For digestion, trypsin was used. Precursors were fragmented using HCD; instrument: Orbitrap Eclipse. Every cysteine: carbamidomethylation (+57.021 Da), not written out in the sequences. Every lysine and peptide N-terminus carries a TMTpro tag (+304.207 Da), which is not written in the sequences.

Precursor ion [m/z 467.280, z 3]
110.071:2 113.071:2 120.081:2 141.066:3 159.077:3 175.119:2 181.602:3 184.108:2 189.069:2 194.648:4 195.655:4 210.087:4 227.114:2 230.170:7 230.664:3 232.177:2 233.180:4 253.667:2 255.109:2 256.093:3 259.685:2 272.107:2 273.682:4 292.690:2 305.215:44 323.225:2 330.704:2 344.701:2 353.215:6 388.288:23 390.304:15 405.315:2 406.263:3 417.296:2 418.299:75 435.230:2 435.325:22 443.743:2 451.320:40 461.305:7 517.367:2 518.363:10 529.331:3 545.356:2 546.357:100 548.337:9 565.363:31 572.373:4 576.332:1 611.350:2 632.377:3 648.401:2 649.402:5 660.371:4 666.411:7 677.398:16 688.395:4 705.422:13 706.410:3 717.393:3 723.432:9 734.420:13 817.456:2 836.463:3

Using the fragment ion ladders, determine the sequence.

The precursor ion (m/z 467.280, charge 3+) has a neutral mass of 1398.818 Da.

Stepping through the y ions from the C-terminus, beginning from water plus a proton (19.018):
y1 451.320: +432.302 = K(+304.21)
y2 565.363: +114.043 = N
y3 666.411: +101.048 = T
y4 723.432: +57.021 = G
What remains between the final y ion and the whole peptide (MH+)? 676.39 = a gap that this step does not resolve

b ladder, starting at 1.007 for a proton, read from the N-terminus:
b1 418.299: +417.292 = L/I with the terminal +304.21
b2 546.357: +128.058 = Q
b3 677.398: +131.041 = M
b4 734.420: +57.022 = G
End of the b ladder to MH+ - H2O: 647.39 = a gap that this step does not resolve

This spectrum was matched to LQMGTNK, which has a computed mass of 1398.815 Da. Telling L from I takes more than these masses.

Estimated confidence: 0.99
Peak labels: y1 at 451.320; y2 at 565.363; y3 at 666.411; y4 at 723.432; b1 at 418.299; b2 at 546.357; b3 at 677.398; b4 at 734.420; y2-NH3 at 548.337; y3-H2O at 648.401; y4-H2O at 705.422; y4-NH3 at 706.410; y4-H2O++ at 353.215; y5-H2O at 836.463; b2-NH3 at 529.331; b3-NH3 at 660.371; b4-NH3 at 717.393; b5-H2O at 817.456; a1 at 390.304; a2 at 518.363; a3 at 649.402; internal-GT-H2O at 141.066; internal-GT at 159.077; internal-MG at 189.069; whole tag at 305.215